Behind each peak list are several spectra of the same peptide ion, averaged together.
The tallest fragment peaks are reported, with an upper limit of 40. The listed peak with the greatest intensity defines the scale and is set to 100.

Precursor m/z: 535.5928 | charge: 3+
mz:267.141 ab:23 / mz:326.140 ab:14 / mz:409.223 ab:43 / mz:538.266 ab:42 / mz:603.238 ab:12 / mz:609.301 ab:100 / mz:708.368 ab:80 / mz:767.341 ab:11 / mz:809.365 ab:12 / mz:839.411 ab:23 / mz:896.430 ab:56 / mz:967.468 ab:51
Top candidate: FFSAGGAAGMVAEPHR, 0.90
Modified residues: none | Theoretical neutral mass: 1603.7565 Da | Bonds covered: 7 of 15 | Residues whose order the peaks leave open: F1-A7, P14-R16
Assignments:
609.30: y5
708.37: y6
896.43: y8
967.47: y9
409.22: y3
538.27: y4
839.41: y7
267.14: a2

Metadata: This sample is of Zea mays origin. Precursors were fragmented using CID.